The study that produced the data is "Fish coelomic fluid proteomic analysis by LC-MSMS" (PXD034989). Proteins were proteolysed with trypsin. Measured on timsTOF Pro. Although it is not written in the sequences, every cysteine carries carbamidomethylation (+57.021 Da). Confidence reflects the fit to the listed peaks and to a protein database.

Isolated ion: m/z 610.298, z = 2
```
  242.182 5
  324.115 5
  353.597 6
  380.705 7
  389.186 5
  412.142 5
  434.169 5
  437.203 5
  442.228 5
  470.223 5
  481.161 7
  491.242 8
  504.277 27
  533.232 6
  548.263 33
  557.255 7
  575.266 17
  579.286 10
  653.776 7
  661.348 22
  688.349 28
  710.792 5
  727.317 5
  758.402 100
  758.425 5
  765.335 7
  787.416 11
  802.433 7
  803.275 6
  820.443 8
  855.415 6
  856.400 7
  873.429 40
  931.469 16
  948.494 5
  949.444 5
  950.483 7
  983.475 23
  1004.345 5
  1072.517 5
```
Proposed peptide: FAQDPLGSQEK (secure)
Calculated mass: 1218.5881 Da | Share of listed intensity explained: 49% | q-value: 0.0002 | Order taken from the database: A2-Q3, S8-K11
Peak identities: y4 491.242; y5 +G 548.263; y6 +L 661.348; y7 +P 758.402; y8 +D 873.429; y10 +AQ 1072.517; y8-H2O 855.415; y8-NH3 856.400; y9-H2O 983.475